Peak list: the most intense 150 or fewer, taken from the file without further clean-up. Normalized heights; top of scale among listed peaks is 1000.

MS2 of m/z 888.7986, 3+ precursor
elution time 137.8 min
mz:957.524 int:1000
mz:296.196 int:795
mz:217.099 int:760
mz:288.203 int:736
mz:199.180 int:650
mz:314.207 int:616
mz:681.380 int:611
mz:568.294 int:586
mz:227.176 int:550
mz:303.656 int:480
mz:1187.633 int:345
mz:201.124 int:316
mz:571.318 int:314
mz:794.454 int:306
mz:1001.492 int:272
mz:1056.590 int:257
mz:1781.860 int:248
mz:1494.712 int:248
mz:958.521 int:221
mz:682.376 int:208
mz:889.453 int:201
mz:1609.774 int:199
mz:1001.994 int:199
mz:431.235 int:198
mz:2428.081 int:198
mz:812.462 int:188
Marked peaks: 199.180 is a2, 201.124 is internal-IS, 227.176 is b2, 296.196 is b3-H2O, 314.207 is b3, 431.235 is y4, 568.294 is y5, 681.380 is y6, 794.454 is y7, 957.524 is y8, 958.521 is y8 iso1, 1056.590 is y9, 1187.633 is y10, 1609.774 is y14, 1781.860 is y16
Top hit: LISIIDEVTADGSYMVYIIHANAR, 0.90
PTMs: none | Chemical formula: C119H190N30O37S | Mass error: +4.2 ppm | Matched intensity: 64% | Bonds covered: 11 of 23 | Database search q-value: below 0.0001 | From protein: DegV family protein (IGS65_003665, A0AAX1K4C3) | Neutral mass: 2663.374 Da | Residues whose order the peaks leave open: I4-V8, T9-A10, D11-Y14, A21-R24

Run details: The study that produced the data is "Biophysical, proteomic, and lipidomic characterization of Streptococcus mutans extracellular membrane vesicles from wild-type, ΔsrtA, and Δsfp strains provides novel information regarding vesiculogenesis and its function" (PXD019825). The biological material was derived from Streptococcus mutans serotype C. The sample: material: cytoplasmic membrane; medium: Terleckyj defined medium; genotype: wild type. The digestion used trypsin. The mass spectrometer was Q Exactive HF.